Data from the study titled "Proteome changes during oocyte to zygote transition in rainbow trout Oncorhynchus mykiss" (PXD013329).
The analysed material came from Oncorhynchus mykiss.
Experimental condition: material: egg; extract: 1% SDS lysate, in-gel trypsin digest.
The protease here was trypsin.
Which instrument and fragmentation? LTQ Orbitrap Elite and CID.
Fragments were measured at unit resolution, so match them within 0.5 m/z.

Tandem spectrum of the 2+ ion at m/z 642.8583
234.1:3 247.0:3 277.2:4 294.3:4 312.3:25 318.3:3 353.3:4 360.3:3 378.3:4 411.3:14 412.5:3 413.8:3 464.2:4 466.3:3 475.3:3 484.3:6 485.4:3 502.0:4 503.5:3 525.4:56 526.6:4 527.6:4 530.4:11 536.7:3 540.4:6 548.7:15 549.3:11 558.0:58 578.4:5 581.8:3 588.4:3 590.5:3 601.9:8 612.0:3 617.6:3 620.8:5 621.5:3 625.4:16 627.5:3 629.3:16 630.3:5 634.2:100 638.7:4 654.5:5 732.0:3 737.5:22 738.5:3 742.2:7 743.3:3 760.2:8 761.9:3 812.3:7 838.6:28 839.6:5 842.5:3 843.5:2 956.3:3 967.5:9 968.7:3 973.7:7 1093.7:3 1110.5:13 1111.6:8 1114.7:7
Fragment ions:
312.3,y2 +HR
411.3,y3 +V
525.4,y4 +N
737.5,y6 +VL
838.6,y7 +T
967.5,y8 +E
1114.7,y9 +F
558.0,y9²⁺
318.3,b3 +AVF
973.7,b9
1110.5,b10 +H
294.3,y2-H2O
530.4,b5-H2O
629.3,b6-H2O
1093.7,b10-NH3
634.2,p-H2O²⁺
412.5,y3+i
526.6,y4+i
630.3,b6-H2O+i
738.5,y6+i
839.6,y7+i
1111.6,b10+i
Hits:
#1 AVFETVLNVHR (confidence 99%)
PTMs: none
Formula: C58H93N17O16
Precursor mass error: +2.7 ppm
Observed mass: 1283.702 Da
Termini: one end was not made by the enzyme
Residues whose order the peaks leave open: A1-V2, V6-L7